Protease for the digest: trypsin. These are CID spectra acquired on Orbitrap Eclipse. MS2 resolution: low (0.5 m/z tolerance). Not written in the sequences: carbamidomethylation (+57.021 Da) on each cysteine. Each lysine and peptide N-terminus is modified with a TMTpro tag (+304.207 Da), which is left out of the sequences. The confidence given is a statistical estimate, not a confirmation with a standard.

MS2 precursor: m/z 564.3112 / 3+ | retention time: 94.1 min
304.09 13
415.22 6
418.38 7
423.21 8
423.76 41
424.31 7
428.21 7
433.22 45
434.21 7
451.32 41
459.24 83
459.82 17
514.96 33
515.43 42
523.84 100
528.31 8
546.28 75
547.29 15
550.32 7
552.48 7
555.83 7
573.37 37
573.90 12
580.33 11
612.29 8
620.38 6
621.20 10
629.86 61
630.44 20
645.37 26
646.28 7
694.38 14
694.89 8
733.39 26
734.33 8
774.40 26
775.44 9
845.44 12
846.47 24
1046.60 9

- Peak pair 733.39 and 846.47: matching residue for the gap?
  It works out to 113.08, which fits leucine or isoleucine (L/I) (residue mass 113.08).

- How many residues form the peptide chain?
  12 residues.

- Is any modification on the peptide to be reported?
  No.

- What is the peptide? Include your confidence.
  LGEELAEVIEER (0.99)

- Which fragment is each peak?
  304.09 is y2+, 415.22 is y3-H2O+, 418.38 is b1+, 423.21 is y7++, 433.22 is y3+, 434.21 is y3+ M+1, 459.24 is b6++, 514.96 is b7-H2O++, 523.84 is b7++, 528.31 is y4-H2O+, 546.28 is y4+, 547.29 is y4+ M+1, 573.37 is b8++, 629.86 is b9++, 645.37 is y5+, 646.28 is y5+ M+1, 694.38 is b10++, 733.39 is b4+, 734.33 is b4+ M+1, 774.40 is y6+, 775.44 is y6+ M+1, 845.44 is y7+, 846.47 is b5+, 1046.60 is b7+

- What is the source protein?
  Transcriptional regulator, TetR family (KY5_0344, A0A291Q195), residues 139 to 150.

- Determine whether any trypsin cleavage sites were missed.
  Zero missed sites.